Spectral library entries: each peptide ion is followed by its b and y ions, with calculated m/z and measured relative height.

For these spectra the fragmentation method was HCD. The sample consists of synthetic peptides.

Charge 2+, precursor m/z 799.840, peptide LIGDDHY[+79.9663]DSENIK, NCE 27
147.113 = 16 = y1
227.175 = 11 = b2
260.197 = 10 = y2
284.197 = 2 = b3
374.240 = 10 = y3
399.224 = 4 = b4
503.282 = 2 = y4
514.251 = 5 = b5
543.219 = 7 = y8^2+
590.314 = 17 = y5
600.732 = 16 = y9^2+
613.224 = 4 = b10^2+
651.310 = 7 = b6
658.246 = 10 = y10^2+
670.246 = 22 = b11^2+
686.756 = 100 = y11^2+
705.341 = 8 = y6
726.788 = 5 = b12^2+
743.298 = 34 = y12^2+
894.339 = 5 = b7
948.371 = 13 = y7
1009.366 = 13 = b8
1085.430 = 10 = y8
1096.398 = 3 = b9
1200.457 = 8 = y9
1225.441 = 11 = b10
1315.484 = 2 = y10
1339.484 = 18 = b11
1372.505 = 17 = y11
1452.568 = 11 = b12

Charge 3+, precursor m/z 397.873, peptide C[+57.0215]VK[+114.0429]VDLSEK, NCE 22
147.113 = 15 = y1
182.097 = 2 = y3^2+
238.639 = 6 = y4^2+
251.626 = 15 = b3^2+
260.106 = 18 = b2
276.155 = 7 = y2
296.153 = 6 = y5^2+
301.160 = 15 = b4^2+
345.687 = 4 = y6^2+
358.673 = 18 = b5^2+
363.187 = 74 = y3
415.215 = 6 = b6^2+
466.756 = 45 = y7^2+
476.271 = 61 = y4
502.244 = 19 = b3
516.290 = 7 = y8^2+
591.298 = 100 = y5
601.313 = 8 = b4
690.367 = 22 = y6
716.340 = 8 = b5

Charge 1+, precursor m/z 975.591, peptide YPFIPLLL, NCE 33
245.186 = 18 = y2
261.123 = 58 = b2
358.270 = 3 = y3
408.192 = 100 = b3
455.323 = 32 = y4
521.276 = 29 = b4
568.407 = 3 = y5
618.329 = 4 = b5
731.413 = 5 = b6
844.497 = 2 = b7

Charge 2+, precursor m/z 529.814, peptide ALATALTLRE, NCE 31
148.060 = 3 = y1
185.128 = 79 = b2
256.166 = 25 = b3
304.162 = 6 = y2
357.213 = 12 = b4
402.235 = 2 = y7^2+
417.246 = 10 = y3
428.250 = 6 = b5
518.293 = 41 = y4
631.377 = 58 = y5
702.414 = 59 = y6
803.462 = 68 = y7
874.499 = 100 = y8
987.583 = 1 = y9

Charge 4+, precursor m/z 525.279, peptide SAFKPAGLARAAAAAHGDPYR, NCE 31
159.076 = 6 = b2
175.119 = 5 = y1
306.145 = 3 = b3
372.675 = 16 = y6^2+
408.193 = 2 = y7^2+
435.235 = 42 = y3
497.944 = 3 = b16^3+
516.951 = 2 = b17^3+
523.274 = 2 = y16^3+
550.262 = 5 = y4
555.294 = 14 = b18^3+
555.625 = 100 = y17^3+
598.324 = 12 = y18^3+
606.846 = 3 = b13^2+
607.283 = 21 = y5
642.365 = 7 = b14^2+
647.346 = 3 = y19^3+
677.883 = 15 = b15^2+
744.342 = 4 = y6
748.889 = 6 = y15^2+
784.408 = 7 = y16^2+
815.379 = 1 = y7
832.934 = 17 = y17^2+

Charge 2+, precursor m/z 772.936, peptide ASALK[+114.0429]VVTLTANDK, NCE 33
147.113 = 8 = y1
159.076 = 5 = b2
230.114 = 16 = b3
262.140 = 11 = y2
343.198 = 12 = b4
376.183 = 22 = y3
447.220 = 26 = y4
548.267 = 44 = y5
585.336 = 23 = b5
601.841 = 12 = y10^2+
658.383 = 8 = y11^2+
661.352 = 25 = y6
684.404 = 12 = b6
737.417 = 1 = y13^2+
762.399 = 63 = y7
783.472 = 6 = b7
861.468 = 88 = y8
884.520 = 2 = b8
960.536 = 100 = y9
997.604 = 1 = b9
1202.674 = 34 = y10
1315.758 = 4 = y11

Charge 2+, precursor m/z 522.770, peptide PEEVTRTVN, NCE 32
133.061 = 16 = y1
227.103 = 55 = b2
356.145 = 30 = b3
356.685 = 6 = b6^2+
407.209 = 11 = b7^2+
455.214 = 5 = b4
456.743 = 8 = b8^2+
489.278 = 6 = y4
590.326 = 37 = y5
689.394 = 35 = y6
813.410 = 9 = b7
818.437 = 100 = y7
912.479 = 9 = b8
947.479 = 83 = y8

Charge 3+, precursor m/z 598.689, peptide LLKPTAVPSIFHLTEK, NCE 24
147.113 = 5 = y1
227.175 = 9 = b2
276.155 = 2 = y2
312.708 = 2 = b6^2+
314.177 = 2 = y5^2+
355.270 = 6 = b3
362.242 = 3 = b7^2+
377.203 = 3 = y3
387.711 = 5 = y6^2+
410.768 = 1 = b8^2+
444.253 = 3 = y7^2+
452.323 = 1 = b4
454.284 = 2 = b9^2+
490.287 = 3 = y4
536.295 = 86 = y9^2+
585.830 = 5 = y10^2+
624.408 = 20 = b6
627.346 = 10 = y5
652.890 = 2 = b12^2+
671.872 = 2 = y12^2+
709.432 = 3 = b13^2+
720.398 = 100 = y13^2+
723.476 = 37 = b7
774.414 = 19 = y6
784.446 = 27 = y14^2+
824.477 = 3 = b15^2+
840.988 = 2 = y15^2+
887.499 = 4 = y7
907.561 = 4 = b9
974.531 = 8 = y8
1020.645 = 2 = b10
1071.583 = 49 = y9
1170.652 = 2 = y10

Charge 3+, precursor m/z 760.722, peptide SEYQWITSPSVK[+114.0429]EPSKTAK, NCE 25
147.113 = 4 = y1
217.082 = 19 = b2
218.150 = 2 = y2
380.145 = 8 = b3
508.204 = 9 = b4
631.377 = 5 = y6
643.359 = 23 = y11^2+
686.875 = 15 = y12^2+
694.283 = 10 = b5
737.399 = 41 = y13^2+
760.420 = 90 = y7
760.873 = 100 = b12^2+
793.941 = 47 = y14^2+
807.367 = 5 = b6
886.981 = 50 = y15^2+
917.436 = 4 = b15^2+
951.010 = 12 = y16^2+
1002.558 = 4 = y8
1032.542 = 14 = y17^2+
1285.711 = 5 = y11

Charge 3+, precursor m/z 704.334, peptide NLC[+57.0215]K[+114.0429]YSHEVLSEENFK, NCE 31
147.113 = 13 = y1
228.134 = 18 = b2
294.181 = 11 = y2
388.165 = 8 = b3
408.224 = 11 = y3
537.267 = 9 = y4
573.753 = 6 = b8^2+
616.301 = 12 = y10^2+
630.303 = 3 = b4
659.817 = 8 = y11^2+
666.309 = 16 = y5
741.349 = 15 = y12^2+
753.341 = 34 = y6
862.418 = 29 = y13^2+
866.425 = 44 = y7
942.433 = 100 = y14^2+
965.494 = 21 = y8
998.975 = 8 = y15^2+
1094.536 = 15 = y9
1231.595 = 4 = y10
1318.627 = 5 = y11